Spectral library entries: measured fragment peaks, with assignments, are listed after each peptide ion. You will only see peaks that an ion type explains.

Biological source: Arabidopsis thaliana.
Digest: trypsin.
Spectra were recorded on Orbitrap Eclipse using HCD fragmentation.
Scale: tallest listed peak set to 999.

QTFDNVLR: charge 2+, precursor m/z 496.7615
84.044 120 [Q-NH3 immonium]
86.096 313 [L/I immonium]
101.070 100 [a1]
120.080 999 [F immonium]
175.119 363 [y1]
202.119 65 [a2]
212.102 204 [b2-H2O]
213.087 66 [b2-NH3]
230.113 94 [b2]
235.108 57 [int(FD-CO)]
263.103 60 [int(FD)]
271.174 61 [y2-NH3]
288.203 278 [y2]
377.147 69 [int(FDN)]
382.207 51 [y6^2+]
387.270 105 [y3]
474.198 58 [b4-H2O]
487.756 675 [prec-H2O^2+]
501.315 462 [y4]
599.317 138 [y5-NH3]
616.342 685 [y5]
687.310 59 [b6-H2O]
763.409 644 [y6]
864.453 107 [y7]
ID confidence: confident